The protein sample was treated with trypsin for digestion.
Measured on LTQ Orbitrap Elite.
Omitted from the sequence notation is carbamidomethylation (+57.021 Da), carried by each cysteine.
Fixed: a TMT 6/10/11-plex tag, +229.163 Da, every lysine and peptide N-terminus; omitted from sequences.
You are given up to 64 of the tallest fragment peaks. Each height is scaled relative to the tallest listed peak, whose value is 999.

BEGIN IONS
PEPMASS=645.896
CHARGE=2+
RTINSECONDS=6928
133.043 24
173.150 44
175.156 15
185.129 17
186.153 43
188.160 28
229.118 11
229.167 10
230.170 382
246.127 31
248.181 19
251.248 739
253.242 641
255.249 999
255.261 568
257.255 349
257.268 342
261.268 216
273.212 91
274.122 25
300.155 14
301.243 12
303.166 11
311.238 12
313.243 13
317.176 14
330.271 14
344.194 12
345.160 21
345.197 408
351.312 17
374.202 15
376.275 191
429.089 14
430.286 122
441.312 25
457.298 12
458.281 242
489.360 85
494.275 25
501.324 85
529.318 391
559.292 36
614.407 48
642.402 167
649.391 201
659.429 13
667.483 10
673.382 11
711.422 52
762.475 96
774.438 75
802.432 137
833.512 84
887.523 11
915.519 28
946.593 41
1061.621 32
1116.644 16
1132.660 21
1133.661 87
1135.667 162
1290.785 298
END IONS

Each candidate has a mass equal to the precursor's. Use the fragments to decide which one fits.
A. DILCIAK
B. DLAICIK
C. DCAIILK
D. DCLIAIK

It's B: DLAICIK.

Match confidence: very strong, 99%
Peaks accounted for:
imm C(cam) 133.043
intact tag 230.170
internal AIC 345.160
b1 345.197
y1 376.275
a2 430.286
b2 458.281
y2 489.360
a3 501.324
b3 529.318
a4 614.407
b4 642.402
y3 649.391
y4 762.475
a5 774.438
b5 802.432
y5 833.512
a6 887.523
b6 915.519
y6 946.593
p 1290.785